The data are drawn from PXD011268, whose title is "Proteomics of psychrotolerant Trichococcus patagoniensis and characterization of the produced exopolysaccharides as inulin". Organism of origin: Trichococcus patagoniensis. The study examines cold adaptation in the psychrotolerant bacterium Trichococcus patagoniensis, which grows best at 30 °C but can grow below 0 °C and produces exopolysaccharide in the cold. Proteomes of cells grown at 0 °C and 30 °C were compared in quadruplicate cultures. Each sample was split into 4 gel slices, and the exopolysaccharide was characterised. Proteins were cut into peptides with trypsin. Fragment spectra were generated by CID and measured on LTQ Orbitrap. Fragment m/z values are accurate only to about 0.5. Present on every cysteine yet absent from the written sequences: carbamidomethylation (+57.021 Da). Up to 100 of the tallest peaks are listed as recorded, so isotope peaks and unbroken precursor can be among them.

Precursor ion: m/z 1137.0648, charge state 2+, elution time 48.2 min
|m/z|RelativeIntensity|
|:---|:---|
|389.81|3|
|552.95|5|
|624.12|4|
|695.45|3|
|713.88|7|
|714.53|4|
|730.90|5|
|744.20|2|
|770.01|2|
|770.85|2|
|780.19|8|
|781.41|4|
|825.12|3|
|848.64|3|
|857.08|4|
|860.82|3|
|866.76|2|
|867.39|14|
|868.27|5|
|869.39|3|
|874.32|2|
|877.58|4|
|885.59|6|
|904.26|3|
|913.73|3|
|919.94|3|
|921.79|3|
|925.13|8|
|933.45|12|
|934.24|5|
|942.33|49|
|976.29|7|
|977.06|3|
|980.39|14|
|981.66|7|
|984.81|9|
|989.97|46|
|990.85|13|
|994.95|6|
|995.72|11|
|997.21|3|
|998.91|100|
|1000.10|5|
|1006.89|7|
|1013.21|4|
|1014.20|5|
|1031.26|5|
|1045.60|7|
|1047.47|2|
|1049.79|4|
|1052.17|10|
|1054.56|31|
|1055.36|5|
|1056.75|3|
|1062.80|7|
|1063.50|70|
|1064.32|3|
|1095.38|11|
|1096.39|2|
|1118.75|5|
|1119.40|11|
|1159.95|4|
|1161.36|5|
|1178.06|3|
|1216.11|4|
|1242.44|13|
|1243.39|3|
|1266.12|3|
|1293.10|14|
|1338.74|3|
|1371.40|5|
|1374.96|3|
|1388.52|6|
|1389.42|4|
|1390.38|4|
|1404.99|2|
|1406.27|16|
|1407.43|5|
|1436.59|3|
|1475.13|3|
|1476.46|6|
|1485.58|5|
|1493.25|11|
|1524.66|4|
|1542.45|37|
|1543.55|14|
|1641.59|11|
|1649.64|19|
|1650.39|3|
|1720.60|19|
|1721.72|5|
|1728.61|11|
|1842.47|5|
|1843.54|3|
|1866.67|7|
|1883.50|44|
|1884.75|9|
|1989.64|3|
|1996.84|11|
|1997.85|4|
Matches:
1. GIIFNSVGNEFDLSRAYIEE, high, 99%
PTMs: none
Formula: C102H153N25O34
Calculated mass: 2272.1012 Da
Precursor mass error: +6.1 ppm
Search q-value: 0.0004
Order taken from the database: G1-I2
Interpreted peaks: 998.91: b18++ | 1063.50: b19++ | 942.33: b17++ | 989.97: b18-H2O++ | 1883.50: b17 | 1542.45: y13 | 1054.56: b19-H2O++ | 1720.60: b16 | 1649.64: b15 | 1406.27: b13 | 1543.55: y13 isotope | 867.39: y7 | 980.39: y8 | 1242.44: y10 | 933.45: b17-H2O++ | 1996.84: b18 | 1095.38: y9 | 1641.59: y14 | 1493.25: b14 | 995.72: y17++ | 1728.61: y15 | 1052.17: y18++ | 780.19: y6 | 1866.67: b17-NH3 | 1476.46: b14-NH3 | 1388.52: b13-H2O | 1721.72: b16 isotope | 552.95: y4 | 1161.36: b11-NH3 | 1031.26: b10 | 868.27: y7 isotope | 1371.40: y11 | 1407.43: b13 isotope | 1014.20: b10-NH3 | 1485.58: y12 | 1997.85: b18 isotope | 1013.21: b10-H2O | 1524.66: y13-H2O | 624.12: y5 | 389.81: y3 | 1243.39: y10 isotope | 921.79: y16++ | 1989.64: y17 | 1096.39: y9 isotope | 874.32: a9